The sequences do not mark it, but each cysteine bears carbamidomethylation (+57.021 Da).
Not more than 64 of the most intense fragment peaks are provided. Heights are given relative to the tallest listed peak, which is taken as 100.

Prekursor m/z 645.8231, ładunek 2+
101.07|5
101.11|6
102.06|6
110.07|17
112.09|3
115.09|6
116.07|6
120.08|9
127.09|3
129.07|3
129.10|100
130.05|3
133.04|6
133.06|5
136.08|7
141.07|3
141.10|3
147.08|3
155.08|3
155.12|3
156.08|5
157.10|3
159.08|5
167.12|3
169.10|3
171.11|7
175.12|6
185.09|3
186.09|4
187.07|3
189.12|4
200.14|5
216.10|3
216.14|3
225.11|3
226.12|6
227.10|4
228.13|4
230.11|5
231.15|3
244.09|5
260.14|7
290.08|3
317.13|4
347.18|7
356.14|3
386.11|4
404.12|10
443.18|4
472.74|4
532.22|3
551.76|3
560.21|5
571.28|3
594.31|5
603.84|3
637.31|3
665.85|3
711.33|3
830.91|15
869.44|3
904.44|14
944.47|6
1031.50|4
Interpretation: KMSPEESKANLG
Confidence: 0.90
Modifications: none
Matched intensity: 14%
Cleavages seen: 3 of 11
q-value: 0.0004
Precursor neutral mass: 1289.632 Da
Stretches of unproven order: K1-M2, P4-N10, L11-G12
Explained peaks:
101.07|5 unassigned
101.11|6 a1
102.06|6 imm. E
110.07|17 unassigned
112.09|3 unassigned
115.09|6 unassigned
116.07|6 unassigned
120.08|9 unassigned
127.09|3 unassigned
129.07|3 unassigned
129.10|100 unassigned
130.05|3 unassigned
133.04|6 unassigned
133.06|5 unassigned
136.08|7 unassigned
141.07|3 unassigned
141.10|3 unassigned
147.08|3 unassigned
155.08|3 unassigned
155.12|3 unassigned
156.08|5 unassigned
157.10|3 unassigned
159.08|5 unassigned
167.12|3 unassigned
169.10|3 unassigned
171.11|7 y2-H2O
175.12|6 unassigned
185.09|3 unassigned
186.09|4 unassigned
187.07|3 unassigned
189.12|4 y2
200.14|5 unassigned
216.10|3 unassigned
216.14|3 unassigned
225.11|3 unassigned
226.12|6 unassigned
227.10|4 unassigned
228.13|4 unassigned
230.11|5 unassigned
231.15|3 unassigned
244.09|5 unassigned
260.14|7 b2
290.08|3 unassigned
317.13|4 unassigned
347.18|7 b3
356.14|3 unassigned
386.11|4 unassigned
404.12|10 unassigned
443.18|4 unassigned
472.74|4 y9(2+)
532.22|3 unassigned
551.76|3 b10(2+)
560.21|5 unassigned
571.28|3 unassigned
594.31|5 unassigned
603.84|3 unassigned
637.31|3 precursor-NH3(2+)
665.85|3 unassigned
711.33|3 unassigned
830.91|15 unassigned
869.44|3 unassigned
904.44|14 unassigned
944.47|6 y9
1031.50|4 y10

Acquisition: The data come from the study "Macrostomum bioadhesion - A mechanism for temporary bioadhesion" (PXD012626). The sample originates from Macrostomum lignano. Recorded for this sample: strain: DV1; material: tail tissue; extract: deglycosylated. The digest was prepared with Lys-N. Data were collected with HCD fragmentation on Q Exactive.